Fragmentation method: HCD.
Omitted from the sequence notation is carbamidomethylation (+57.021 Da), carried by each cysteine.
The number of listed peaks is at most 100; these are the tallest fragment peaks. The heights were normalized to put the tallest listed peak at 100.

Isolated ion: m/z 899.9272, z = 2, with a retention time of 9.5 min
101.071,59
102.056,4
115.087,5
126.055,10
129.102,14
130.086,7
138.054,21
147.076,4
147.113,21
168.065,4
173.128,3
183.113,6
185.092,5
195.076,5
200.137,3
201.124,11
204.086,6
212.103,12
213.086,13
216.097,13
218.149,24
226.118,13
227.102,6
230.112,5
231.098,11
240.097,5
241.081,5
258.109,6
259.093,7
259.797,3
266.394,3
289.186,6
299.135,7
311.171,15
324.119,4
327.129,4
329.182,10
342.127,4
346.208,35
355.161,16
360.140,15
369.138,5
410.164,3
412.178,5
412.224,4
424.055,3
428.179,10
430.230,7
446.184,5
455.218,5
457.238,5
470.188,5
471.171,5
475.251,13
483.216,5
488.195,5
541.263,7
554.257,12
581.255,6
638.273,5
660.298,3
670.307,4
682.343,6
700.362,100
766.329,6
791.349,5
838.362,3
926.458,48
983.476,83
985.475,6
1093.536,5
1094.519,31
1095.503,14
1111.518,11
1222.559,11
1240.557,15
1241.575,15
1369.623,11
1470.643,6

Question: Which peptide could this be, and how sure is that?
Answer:
- LSQTEEQGPEPQEGAAK, very strong, 99%

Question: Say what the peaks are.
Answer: [(700.362, "y7"), (983.476, "y10"), (101.071, "Imm-Q"), (926.458, "y9"), (346.208, "y4"), (1094.519, "y11-NH3"), (218.149, "y2"), (147.113, "y1"), (355.161, "internal-EPQ"), (311.171, "b3-H2O"), (360.140, "internal-TEE"), (129.102, "y1-H2O"), (226.118, "internal-PQ"), (213.086, "internal-TE-H2O"), (216.097, "internal-SQ"), (475.251, "y5"), (212.103, "internal-QT-H2O"), (554.257, "internal-PQEGAA"), (1222.559, "y12-H2O"), (231.098, "internal-TE"), (201.124, "b2"), (1369.623, "y13"), (329.182, "b3"), (130.086, "y1-NH3"), (259.093, "internal-EE"), (541.263, "b5-H2O"), (430.230, "b4"), (183.113, "b2-H2O"), (289.186, "y3"), (227.102, "internal-PE"), (682.343, "y7-H2O"), (258.109, "internal-EQ"), (581.255, "internal-PEPQE"), (483.216, "internal-PQEGA"), (488.195, "internal-QTEE"), (240.097, "internal-EQ-H2O"), (1093.536, "y11-H2O"), (455.218, "y9-NH3²⁺"), (457.238, "y5-H2O"), (241.081, "internal-EE-H2O"), (638.273, "internal-PEPQEG"), (791.349, "y15-NH3²⁺"), (230.112, "internal-QT"), (446.184, "internal-SQTE"), (342.127, "internal-TEE-H2O"), (412.224, "b4-H2O"), (670.307, "b6-H2O"), (102.056, "Imm-E"), (173.128, "a2"), (200.137, "y2-H2O")]

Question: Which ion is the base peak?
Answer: For m/z 700.362, the assignment is y7: the last 7 residues (PQEGAAK), charge 1+.